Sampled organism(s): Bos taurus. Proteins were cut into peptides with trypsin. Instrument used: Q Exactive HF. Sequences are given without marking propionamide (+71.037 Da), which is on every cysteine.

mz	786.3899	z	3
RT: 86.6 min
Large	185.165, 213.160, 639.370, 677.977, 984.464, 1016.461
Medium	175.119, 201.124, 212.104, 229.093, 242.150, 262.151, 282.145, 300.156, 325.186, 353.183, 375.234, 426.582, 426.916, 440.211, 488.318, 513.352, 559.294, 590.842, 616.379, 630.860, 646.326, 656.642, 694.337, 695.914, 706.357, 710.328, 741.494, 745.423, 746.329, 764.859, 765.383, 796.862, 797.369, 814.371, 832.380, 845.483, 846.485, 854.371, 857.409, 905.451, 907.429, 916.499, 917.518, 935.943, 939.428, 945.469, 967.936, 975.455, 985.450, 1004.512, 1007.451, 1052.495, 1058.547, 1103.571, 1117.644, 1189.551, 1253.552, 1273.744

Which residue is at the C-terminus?
R = arginine.

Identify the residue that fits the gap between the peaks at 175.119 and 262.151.
The match is serine (S): gap 87.032, residue mass 87.032.

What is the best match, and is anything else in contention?
LVLPGGIDTHTHMQFPFM(+15.99)GSR
Certainty: probable

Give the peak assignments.
mz,ion
213.16,b2
1016.46,y18^2
185.17,a2
984.46,y18-CH4SO^2
677.98,y18^3
175.12,y1
967.94,y17^2
985.45,y8
262.15,y2
325.19,int(LPGG)
710.33,y6
854.37,y14^2
939.43,y16^2
1052.50,y9-CH4SO
1007.45,y18-H2O^2
907.43,y16-CH4SO^2
935.94,y17-CH4SO^2
797.37,y13^2 M+1
646.33,y6-CH4SO
1253.55,y10
212.10,int(PGG)
1189.55,y10-CH4SO
796.86,y13^2
746.33,y12^2
440.21,int(PGGID)
764.86,y13-CH4SO^2